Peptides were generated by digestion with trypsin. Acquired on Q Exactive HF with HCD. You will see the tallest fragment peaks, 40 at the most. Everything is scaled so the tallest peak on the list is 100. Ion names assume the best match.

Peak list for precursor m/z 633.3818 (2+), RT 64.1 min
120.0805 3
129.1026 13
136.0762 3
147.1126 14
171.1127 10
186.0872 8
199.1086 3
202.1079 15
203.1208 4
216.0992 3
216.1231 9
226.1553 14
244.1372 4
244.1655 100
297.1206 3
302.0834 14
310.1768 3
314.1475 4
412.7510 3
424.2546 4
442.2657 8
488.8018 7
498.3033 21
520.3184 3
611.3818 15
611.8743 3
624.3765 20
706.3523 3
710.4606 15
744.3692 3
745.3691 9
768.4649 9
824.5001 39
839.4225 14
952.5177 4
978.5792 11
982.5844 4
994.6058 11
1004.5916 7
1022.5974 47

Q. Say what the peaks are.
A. y1 (147.11); y2 (244.17); y4 (442.27); y7 (768.46); b4 (498.30); b5 (611.38); b6 (710.46); b7 (824.50); b7²⁺ (412.75); b9 (1022.60); y1-H2O (129.10); y2-H2O (226.16); y4-H2O (424.25); b9-H2O (1004.59); a9 (994.61); precursor-H2O²⁺ (624.38); int PT-CO (171.11); int PT (199.11)

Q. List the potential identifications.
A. {"RLIDIVNPTPK": 0.99}

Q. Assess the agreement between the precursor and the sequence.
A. Calculated m/z 633.3824 implies an error of -1.0 ppm.

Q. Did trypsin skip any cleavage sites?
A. 1; cleavage was missed after R1.

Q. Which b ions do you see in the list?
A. b4, b5, b6, b7 and b9.